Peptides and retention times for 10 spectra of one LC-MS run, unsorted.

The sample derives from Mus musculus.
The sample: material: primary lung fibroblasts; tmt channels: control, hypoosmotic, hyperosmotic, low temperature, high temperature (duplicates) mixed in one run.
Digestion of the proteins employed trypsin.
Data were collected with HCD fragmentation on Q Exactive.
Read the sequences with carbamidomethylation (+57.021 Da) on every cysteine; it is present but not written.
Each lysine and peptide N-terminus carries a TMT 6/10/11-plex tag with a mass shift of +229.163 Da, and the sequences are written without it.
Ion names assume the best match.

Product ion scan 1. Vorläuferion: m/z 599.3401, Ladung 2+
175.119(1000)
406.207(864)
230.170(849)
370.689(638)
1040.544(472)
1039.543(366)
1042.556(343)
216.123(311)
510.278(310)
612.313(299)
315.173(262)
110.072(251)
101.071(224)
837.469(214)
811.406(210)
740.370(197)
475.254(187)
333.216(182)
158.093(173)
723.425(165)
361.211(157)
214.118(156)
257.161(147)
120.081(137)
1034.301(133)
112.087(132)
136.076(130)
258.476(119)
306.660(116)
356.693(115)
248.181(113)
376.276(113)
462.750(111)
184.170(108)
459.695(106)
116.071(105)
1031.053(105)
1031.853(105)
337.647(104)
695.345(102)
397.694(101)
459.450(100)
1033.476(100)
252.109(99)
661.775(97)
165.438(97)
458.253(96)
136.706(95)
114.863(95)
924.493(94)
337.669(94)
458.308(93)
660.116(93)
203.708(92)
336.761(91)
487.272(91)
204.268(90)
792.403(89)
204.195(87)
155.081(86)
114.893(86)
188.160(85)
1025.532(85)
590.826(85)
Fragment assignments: 175.12 y1 +R, 458.31 y4 +ALV, 723.43 y6 +HQ, 837.47 y7 +N, 361.21 b1 +M, 475.25 b2 +N, 612.31 b3 +H, 740.37 b4 +Q, 370.69 b4 2+, 811.41 b5 +A, 406.21 b5 2+, 924.49 b6 +L, 462.75 b6 2+, 158.09 y1-NH3, 257.16 y2-NH3, 397.69 b5-NH3 2+, 333.22 a1, 590.83 p-NH3 2+, 252.11 int. NH, 101.07 Q immonium, 110.07 H immonium, 112.09 R-NH3 immonium, 230.17 intact tag
Hits:
* MNHQALVR (99%)
RT: 45.6 min

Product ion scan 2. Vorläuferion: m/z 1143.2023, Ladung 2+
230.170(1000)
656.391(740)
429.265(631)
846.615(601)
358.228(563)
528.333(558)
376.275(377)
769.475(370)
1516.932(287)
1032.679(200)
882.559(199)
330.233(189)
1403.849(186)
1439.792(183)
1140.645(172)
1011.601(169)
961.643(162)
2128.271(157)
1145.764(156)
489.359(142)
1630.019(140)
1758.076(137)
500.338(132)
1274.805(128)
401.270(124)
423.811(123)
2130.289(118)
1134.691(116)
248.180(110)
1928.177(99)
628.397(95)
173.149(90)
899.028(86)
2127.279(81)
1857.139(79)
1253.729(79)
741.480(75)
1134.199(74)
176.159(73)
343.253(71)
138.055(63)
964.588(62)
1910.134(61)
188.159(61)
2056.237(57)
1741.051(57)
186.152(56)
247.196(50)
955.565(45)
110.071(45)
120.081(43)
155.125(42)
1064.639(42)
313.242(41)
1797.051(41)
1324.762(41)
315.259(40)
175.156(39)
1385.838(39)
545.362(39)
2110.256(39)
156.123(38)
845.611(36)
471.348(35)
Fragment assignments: 376.28 y1 +K, 489.36 y2 +L, 846.62 y3 +K, 961.64 y4 +D, 1032.68 y5 +A, 1145.76 y6 +L, 1274.81 y7 +E, 1403.85 y8 +E, 1516.93 y9 +L, 1630.02 y10 +I, 1758.08 y11 +Q, 1857.14 y12 +V, 1928.18 y13 +A, 964.59 y13 2+, 358.23 b1 +Q, 429.27 b2 +A, 528.33 b3 +V, 656.39 b4 +Q, 769.48 b5 +I, 882.56 b6 +L, 1011.60 b7 +E, 1140.65 b8 +E, 1253.73 b9 +L, 1324.76 b10 +A, 1439.79 b11 +D, 1797.05 b12 +K, 899.03 b12 2+, 1910.13 b13 +L, 955.57 b13 2+, 471.35 y2-H2O, 1385.84 y8-H2O, 1741.05 y11-NH3, 330.23 a1, 401.27 a2, 500.34 a3, 628.40 a4, 741.48 a5, 1134.20 p-H2O 2+, 1134.69 p-NH3 2+, 230.17 intact tag
Hits:
* QAVQILEELADKLK (99%)
RT: 149.4 min

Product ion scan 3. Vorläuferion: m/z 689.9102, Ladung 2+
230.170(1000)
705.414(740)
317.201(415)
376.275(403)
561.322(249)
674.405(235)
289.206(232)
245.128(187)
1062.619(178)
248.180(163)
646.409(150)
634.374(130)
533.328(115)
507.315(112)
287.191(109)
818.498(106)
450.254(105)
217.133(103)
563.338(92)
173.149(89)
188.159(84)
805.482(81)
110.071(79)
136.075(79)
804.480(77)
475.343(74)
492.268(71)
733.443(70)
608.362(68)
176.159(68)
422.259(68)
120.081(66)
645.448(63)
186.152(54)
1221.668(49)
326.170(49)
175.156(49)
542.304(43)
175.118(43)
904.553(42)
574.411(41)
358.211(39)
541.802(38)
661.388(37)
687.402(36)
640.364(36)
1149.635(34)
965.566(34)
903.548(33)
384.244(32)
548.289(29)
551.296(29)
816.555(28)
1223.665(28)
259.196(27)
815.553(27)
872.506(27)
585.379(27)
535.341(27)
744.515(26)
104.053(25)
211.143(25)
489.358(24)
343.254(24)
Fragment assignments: 376.28 y1 +K, 507.32 y2 +M, 608.36 y3 +T, 705.41 y4 +P, 818.50 y5 +L, 965.57 y6 +F, 1062.62 y7 +P, 317.20 b1 +S, 561.32 b3 +PF, 674.41 b4 +L, 872.51 b6 +PT, 687.40 y4-H2O, 289.21 a1, 533.33 a3, 646.41 a4, 211.14 int. LP, 217.13 int. PF-CO, 245.13 int. PF, 358.21 int. PFL, 104.05 M immonium, 120.08 F immonium, 230.17 intact tag
Hits:
* SPFLPTMK (99%)
RT: 115.9 min

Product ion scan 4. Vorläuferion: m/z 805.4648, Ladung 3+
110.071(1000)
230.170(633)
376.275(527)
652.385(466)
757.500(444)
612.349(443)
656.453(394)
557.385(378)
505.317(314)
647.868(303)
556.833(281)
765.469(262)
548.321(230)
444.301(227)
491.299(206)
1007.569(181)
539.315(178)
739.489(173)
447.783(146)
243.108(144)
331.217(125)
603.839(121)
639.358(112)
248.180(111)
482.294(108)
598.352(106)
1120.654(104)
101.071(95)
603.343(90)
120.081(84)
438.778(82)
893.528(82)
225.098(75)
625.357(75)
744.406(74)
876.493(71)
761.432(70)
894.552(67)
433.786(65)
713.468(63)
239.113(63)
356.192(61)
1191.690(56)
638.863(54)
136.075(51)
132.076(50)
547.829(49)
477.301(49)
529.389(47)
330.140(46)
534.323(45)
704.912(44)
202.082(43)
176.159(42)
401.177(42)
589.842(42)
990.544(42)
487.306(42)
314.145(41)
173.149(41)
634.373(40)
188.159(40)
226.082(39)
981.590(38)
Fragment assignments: 376.28 y1 +K, 505.32 y2 +E, 652.39 y3 +F, 765.47 y4 +L, 893.53 y5 +Q, 1007.57 y6 +N, 1120.65 y7 +L, 1191.69 y8 +A, 331.22 b1 +T, 444.30 b2 +L, 557.39 b3 +I, 656.45 b4 +V, 757.50 b5 +T, 894.55 b6 +H, 447.78 b6 2+, 981.59 b7 +S, 491.30 b7 2+, 548.32 b8 2+ +N, 612.35 b9 2+ +Q, 647.87 b10 2+ +A, 761.43 b12 2+ +LN, 487.31 y2-H2O, 634.37 y3-H2O, 876.49 y5-NH3, 990.54 y6-NH3, 739.49 b5-H2O, 438.78 b6-H2O 2+, 482.29 b7-H2O 2+, 539.32 b8-H2O 2+, 603.34 b9-H2O 2+, 603.84 b9-NH3 2+, 638.86 b10-H2O 2+, 639.36 b10-NH3 2+, 529.39 a3, 202.08 int. SN, 225.10 int. HS, 239.11 int. TH, 243.11 int. NQ, 314.15 int. NQA, 330.14 int. SNQ, 356.19 int. LNQ, 401.18 int. SNQA, 101.07 Q immonium, 110.07 H immonium, 120.08 F immonium, 230.17 intact tag
Hits:
* TLIVTHSNQALNQLFEK (99%)
RT: 134.8 min

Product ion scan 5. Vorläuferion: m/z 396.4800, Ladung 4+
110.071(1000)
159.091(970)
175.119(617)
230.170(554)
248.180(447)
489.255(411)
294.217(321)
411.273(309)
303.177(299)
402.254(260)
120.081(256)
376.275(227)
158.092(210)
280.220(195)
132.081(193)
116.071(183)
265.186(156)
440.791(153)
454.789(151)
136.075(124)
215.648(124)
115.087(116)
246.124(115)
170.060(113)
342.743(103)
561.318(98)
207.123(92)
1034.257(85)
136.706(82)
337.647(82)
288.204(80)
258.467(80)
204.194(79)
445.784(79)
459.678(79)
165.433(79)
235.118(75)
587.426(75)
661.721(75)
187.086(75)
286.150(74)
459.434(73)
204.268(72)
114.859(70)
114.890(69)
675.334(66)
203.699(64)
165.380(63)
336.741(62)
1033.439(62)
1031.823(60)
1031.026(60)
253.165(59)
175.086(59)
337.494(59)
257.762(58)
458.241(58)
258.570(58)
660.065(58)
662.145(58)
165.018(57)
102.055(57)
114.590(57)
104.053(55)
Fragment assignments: 175.12 y1 +R, 303.18 y3 +GA, 489.26 y4 +W, 675.33 y5 +W, 587.43 b1 +K, 294.22 b1 2+, 342.74 b2 2+ +P, 411.27 b3 2+ +H, 454.79 b4 2+ +S, 158.09 y1-NH3, 286.15 y3-NH3, 445.78 b4-H2O 2+, 207.12 int. PH-CO, 235.12 int. PH, 110.07 H immonium, 159.09 W immonium, 230.17 intact tag
Hits:
* KPHSWWGAR (99%)
RT: 73.2 min

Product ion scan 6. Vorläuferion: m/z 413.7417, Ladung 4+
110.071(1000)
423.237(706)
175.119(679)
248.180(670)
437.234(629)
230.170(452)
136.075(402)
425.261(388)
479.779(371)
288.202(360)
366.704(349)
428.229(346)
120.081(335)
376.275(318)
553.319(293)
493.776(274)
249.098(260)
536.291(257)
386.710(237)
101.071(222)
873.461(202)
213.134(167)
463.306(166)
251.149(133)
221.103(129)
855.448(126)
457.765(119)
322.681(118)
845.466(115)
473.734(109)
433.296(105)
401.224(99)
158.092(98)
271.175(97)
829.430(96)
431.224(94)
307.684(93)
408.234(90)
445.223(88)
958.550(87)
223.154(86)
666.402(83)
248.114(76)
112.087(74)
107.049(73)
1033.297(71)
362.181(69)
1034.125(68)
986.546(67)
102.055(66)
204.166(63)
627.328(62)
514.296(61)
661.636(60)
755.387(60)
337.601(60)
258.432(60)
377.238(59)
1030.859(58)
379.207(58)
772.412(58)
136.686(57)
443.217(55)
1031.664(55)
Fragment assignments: 175.12 y1 +R, 288.20 y2 +L, 425.26 y3 +H, 213.13 y3 2+, 553.32 y4 +Q, 666.40 y5 +L, 322.68 b3 2+ +REE, 772.41 b5 +AG, 386.71 b5 2+, 873.46 b6 +T, 437.23 b6 2+, 986.55 b7 +L, 493.78 b7 2+, 158.09 y1-NH3, 271.18 y2-NH3, 408.23 y3-NH3, 536.29 y4-NH3, 627.33 b3-NH3, 755.39 b5-NH3, 855.45 b6-H2O, 428.23 b6-H2O 2+, 845.47 a6, 958.55 a7, 223.15 int. HL-CO, 251.15 int. HL, 379.21 int. LQH, 101.07 Q immonium, 102.06 E immonium, 110.07 H immonium, 112.09 R-NH3 immonium, 230.17 intact tag
Hits:
* REEAGTLLQHLR (99%)
RT: 79.0 min

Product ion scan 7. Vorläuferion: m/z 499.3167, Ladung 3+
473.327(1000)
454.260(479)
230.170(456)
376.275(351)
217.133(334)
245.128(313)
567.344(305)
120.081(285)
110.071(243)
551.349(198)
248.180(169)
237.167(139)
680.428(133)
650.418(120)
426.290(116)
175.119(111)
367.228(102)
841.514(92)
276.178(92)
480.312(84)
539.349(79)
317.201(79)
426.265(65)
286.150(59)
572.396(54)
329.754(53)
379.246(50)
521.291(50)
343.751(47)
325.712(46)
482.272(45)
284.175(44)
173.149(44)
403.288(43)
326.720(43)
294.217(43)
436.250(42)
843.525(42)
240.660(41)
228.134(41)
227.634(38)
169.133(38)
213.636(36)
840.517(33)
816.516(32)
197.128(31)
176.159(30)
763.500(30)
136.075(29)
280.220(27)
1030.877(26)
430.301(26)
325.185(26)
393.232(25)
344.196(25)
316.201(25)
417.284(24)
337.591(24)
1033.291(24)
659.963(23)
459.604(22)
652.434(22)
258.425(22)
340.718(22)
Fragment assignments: 376.28 y1 +K, 473.33 y2 +P, 237.17 y2 2+, 572.40 y3 +V, 816.52 y5 +PF, 317.20 b1 +S, 454.26 b2 +H, 227.63 b2 2+, 567.34 b3 +L, 284.18 b3 2+, 680.43 b4 +I, 340.72 b4 2+, 436.25 b2-H2O, 426.27 a2, 539.35 a3, 652.43 a4, 169.13 int. VP-CO, 197.13 int. VP, 217.13 int. PF-CO, 245.13 int. PF, 344.20 int. PFV, 110.07 H immonium, 120.08 F immonium, 230.17 intact tag
Hits:
* SHLIPFVPK (99%)
RT: 111.6 min

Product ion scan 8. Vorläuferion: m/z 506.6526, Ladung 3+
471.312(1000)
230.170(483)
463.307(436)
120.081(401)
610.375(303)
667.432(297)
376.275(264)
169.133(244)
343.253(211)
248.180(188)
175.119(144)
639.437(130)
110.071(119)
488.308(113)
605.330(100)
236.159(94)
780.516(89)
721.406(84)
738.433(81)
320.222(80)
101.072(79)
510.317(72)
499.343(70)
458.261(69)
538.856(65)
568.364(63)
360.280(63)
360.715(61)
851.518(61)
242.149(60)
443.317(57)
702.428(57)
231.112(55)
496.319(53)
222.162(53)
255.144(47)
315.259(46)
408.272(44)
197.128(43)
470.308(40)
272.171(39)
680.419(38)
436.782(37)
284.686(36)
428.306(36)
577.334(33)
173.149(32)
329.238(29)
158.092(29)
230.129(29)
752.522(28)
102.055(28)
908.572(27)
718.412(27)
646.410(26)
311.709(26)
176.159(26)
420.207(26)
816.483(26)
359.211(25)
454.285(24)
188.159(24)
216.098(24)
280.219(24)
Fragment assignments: 376.28 y1 +K, 463.31 y2 +S, 610.38 y3 +F, 738.43 y4 +Q, 851.52 y5 +L, 343.25 b1 +L, 471.31 b2 +Q, 568.36 b3 +P, 667.43 b4 +V, 780.52 b5 +L, 908.57 b6 +Q, 721.41 y4-NH3, 360.72 y4-H2O 2+, 454.29 b2-NH3, 315.26 a1, 443.32 a2, 639.44 a4, 752.52 a5, 169.13 int. PV-CO, 197.13 int. PV, 242.15 int. LQ, 101.07 Q immonium, 120.08 F immonium, 230.17 intact tag
Hits:
* LQPVLQFSK (99%)
RT: 122.2 min

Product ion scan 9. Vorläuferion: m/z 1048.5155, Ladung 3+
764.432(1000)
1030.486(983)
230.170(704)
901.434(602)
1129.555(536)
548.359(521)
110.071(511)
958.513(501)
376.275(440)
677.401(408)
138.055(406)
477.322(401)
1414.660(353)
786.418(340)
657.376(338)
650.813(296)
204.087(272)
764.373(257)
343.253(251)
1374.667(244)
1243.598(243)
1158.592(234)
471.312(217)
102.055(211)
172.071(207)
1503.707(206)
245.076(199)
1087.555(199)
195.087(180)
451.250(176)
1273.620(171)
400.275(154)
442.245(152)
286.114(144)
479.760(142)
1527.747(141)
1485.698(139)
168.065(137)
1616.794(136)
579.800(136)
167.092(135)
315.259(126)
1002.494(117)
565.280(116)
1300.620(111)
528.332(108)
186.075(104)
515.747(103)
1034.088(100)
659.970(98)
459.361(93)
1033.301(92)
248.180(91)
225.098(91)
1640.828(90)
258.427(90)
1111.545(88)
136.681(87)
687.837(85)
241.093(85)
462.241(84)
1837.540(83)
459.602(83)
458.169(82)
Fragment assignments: 376.28 y1 +K, 477.32 y2 +T, 548.36 y3 +A, 677.40 y4 +E, 764.43 y5 +S, 451.25 y6 2+ +H, 958.51 y7 +G, 479.76 y7 2+, 1087.56 y8 +E, 1158.59 y9 +A, 579.80 y9 2+, 1273.62 y10 +D, 1374.67 y11 +T, 687.84 y11 2+, 1503.71 y12 +E, 1616.79 y13 +L, 343.25 b1 +L, 400.28 b2 +G, 471.31 b3 +A, 528.33 b4 +G, 657.38 b5 +E, 786.42 b6 +E, 1030.49 b8 +DE, 1129.56 b9 +V, 1243.60 b10 +N, 1300.62 b11 +G, 1414.66 b12 +N, 1527.75 b13 +L, 1640.83 b14 +L, 442.25 y6-H2O 2+, 1485.70 y12-H2O, 1111.55 b9-H2O, 315.26 a1, 1002.49 a8, 167.09 int. GH-CO, 172.07 int. NG, 195.09 int. GH, 225.10 int. HS, 245.08 int. ED, 286.11 int. NGN, 102.06 E immonium, 110.07 H immonium, 230.17 intact tag
Hits:
* LGAGEEDEVNGNLLETDAEGHSEATK (99%)
RT: 97.8 min

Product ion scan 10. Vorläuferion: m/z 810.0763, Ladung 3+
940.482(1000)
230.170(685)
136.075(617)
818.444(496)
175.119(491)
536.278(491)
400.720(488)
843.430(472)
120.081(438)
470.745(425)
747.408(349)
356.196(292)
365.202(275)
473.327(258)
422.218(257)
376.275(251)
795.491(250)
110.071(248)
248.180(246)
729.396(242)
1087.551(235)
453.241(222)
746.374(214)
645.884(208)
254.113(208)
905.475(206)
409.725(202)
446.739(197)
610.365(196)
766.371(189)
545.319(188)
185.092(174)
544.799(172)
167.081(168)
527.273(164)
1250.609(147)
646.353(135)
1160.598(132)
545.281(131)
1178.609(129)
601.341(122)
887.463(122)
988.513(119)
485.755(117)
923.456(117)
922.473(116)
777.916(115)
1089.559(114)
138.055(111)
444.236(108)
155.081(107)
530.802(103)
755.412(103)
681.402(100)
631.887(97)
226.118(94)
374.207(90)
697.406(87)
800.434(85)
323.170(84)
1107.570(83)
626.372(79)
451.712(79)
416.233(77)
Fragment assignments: 175.12 y1 +R, 746.37 y7, 843.43 y8 +P, 422.22 y8 2+, 940.48 y9 +P, 470.75 y9 2+, 1087.55 y10 +F, 1250.61 y11 +Y, 646.35 b4, 747.41 b5 +T, 818.44 b6 +A, 905.48 b7 +S, 1107.57 b9 +TT, 1178.61 b10 +A, 922.47 y9-H2O, 923.46 y9-NH3, 729.40 b5-H2O, 800.43 b6-H2O, 887.46 b7-H2O, 988.51 b8-H2O, 1089.56 b9-H2O, 1160.60 b10-H2O, 155.08 int. PG, 226.12 int. PGA, 323.17 int. PPGA, 120.08 F immonium, 136.08 Y immonium, 230.17 intact tag
Hits:
* SLDTTASTTAYFPPGATLNDR (99%)
RT: 108.7 min